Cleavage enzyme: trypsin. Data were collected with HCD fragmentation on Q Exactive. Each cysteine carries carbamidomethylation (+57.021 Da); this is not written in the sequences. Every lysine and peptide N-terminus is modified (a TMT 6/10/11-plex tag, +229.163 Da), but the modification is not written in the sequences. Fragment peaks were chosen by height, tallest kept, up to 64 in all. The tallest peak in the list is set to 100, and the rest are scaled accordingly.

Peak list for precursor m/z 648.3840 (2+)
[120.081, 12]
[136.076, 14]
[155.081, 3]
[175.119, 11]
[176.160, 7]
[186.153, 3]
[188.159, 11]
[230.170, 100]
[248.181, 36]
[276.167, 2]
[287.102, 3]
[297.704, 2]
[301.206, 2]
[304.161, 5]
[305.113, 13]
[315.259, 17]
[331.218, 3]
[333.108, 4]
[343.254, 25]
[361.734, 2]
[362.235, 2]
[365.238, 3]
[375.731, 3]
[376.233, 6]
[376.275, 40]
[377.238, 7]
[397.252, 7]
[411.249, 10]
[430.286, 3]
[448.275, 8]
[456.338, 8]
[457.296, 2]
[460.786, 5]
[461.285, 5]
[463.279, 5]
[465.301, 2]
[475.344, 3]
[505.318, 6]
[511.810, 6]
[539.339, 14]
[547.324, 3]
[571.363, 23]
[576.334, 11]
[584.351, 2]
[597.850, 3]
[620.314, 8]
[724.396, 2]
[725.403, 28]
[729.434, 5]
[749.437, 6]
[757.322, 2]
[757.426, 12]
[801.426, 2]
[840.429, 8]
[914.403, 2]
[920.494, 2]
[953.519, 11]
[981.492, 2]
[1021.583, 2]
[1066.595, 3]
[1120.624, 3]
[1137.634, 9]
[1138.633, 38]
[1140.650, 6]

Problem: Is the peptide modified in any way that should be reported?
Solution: None.

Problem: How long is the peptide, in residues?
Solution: 7 residues.

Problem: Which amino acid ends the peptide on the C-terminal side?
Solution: That is lysine (K).

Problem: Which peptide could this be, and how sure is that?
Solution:
  LIDGEYK (98%)

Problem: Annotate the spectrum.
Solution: [(136.076, "immonium Y"), (230.170, "whole tag"), (315.259, "a_1+"), (343.254, "b_1+"), (376.275, "y_1+"), (456.338, "b_2+"), (539.339, "y_2+"), (571.363, "b_3+"), (725.403, "y_4+"), (729.434, "a_5+"), (757.426, "b_5+"), (840.429, "y_5+"), (920.494, "b_6+"), (953.519, "y_6+")]

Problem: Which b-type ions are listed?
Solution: b1, b2, b3, b5 and b6.

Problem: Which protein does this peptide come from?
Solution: Inter-alpha-trypsin inhibitor heavy chain H5 (ITIH5, Q86UX2), residues 914 to 920.

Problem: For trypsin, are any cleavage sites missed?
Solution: None were missed.